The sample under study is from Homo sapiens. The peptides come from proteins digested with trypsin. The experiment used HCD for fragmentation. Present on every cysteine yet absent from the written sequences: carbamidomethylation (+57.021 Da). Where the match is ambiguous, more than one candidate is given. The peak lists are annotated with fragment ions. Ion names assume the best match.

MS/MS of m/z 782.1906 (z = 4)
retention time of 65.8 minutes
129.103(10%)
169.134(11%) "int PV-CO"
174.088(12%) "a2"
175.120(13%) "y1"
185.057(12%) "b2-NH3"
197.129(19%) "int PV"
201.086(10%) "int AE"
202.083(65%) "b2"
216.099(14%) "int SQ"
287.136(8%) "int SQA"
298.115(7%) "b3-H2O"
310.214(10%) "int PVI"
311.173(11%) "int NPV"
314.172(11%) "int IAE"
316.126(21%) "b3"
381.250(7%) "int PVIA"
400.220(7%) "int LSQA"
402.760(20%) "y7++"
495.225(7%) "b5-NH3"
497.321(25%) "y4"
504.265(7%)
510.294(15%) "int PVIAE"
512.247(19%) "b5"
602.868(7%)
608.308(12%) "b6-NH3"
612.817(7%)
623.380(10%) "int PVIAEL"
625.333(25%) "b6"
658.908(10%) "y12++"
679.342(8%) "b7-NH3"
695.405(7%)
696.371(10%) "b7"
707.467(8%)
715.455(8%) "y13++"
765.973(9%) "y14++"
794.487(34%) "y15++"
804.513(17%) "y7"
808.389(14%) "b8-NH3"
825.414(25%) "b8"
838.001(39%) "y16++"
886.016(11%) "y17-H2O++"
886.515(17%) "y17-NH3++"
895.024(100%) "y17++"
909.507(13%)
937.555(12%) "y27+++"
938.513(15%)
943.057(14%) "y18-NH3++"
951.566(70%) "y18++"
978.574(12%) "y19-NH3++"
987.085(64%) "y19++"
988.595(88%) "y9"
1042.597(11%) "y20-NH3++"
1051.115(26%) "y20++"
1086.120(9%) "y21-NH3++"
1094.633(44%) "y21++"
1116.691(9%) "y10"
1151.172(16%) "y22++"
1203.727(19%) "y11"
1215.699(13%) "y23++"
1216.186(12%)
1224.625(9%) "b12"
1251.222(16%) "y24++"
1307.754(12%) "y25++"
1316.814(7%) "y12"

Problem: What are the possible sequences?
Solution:
1) NSNPVIAELSQAINSGTLLSKPSPPLPPKR	99%

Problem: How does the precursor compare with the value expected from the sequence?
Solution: The calculated value is m/z 782.1884, and the resulting error is +2.8 ppm.

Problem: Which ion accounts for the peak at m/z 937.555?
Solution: m/z 937.555 is due to y27+++, that is, the last 27 residues (PVIAELSQAINSGTLLSKPSPPLPPKR), charge 3+.